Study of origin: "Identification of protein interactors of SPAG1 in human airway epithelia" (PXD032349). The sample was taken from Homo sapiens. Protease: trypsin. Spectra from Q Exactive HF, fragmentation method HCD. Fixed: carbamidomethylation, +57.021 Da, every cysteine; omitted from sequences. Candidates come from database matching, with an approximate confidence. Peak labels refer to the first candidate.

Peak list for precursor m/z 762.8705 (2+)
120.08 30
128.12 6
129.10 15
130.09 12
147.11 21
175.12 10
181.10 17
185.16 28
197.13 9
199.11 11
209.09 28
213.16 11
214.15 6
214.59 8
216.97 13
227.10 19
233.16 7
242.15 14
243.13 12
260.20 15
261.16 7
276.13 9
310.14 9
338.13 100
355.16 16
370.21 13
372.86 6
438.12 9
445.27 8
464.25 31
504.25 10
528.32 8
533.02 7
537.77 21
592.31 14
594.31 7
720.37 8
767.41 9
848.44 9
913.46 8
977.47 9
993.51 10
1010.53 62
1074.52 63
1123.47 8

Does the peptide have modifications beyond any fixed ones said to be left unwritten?
Yes. On the peptide: cyclisation to pyroglutamate on the N-terminus and oxidation on M9.

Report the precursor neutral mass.
The expression (m/z − 1.00728) × 2 evaluates to 1523.726 Da.

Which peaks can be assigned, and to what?
y1 +K 147.11
y2 +L 260.20
y4 +GQ 445.27
y5 +M[Oxidation] 592.31
y6 +Q 720.37
y7 +Q 848.44
y8 +E 977.47
y9 +P 1074.52
y9++ 537.77
y10++ +L 594.31
b2 +[Gln->pyro-Glu]-QP 209.09
b3 +E 338.13
y1-H2O 129.10
y1-NH3 130.09
y5-CH4SO 528.32
y9-CH4SO 1010.53
a2 181.10
a3 310.14
int(PE-CO) 199.11
int(QL-CO) 214.15
int(PE) 227.10
int(QL) 242.15
int(EL) 243.13
int(PEQ) 355.16

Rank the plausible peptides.
[Gln->pyro-Glu]-QPELPEQQM[Oxidation]GQLK
Confidence: 99%
Also possible: none found

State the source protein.
Involucrin (IVL, P07476), residues 302 to 314.

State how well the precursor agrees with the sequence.
We calculate m/z 762.8718, so the error is -1.7 ppm.

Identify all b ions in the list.
b2 and b3.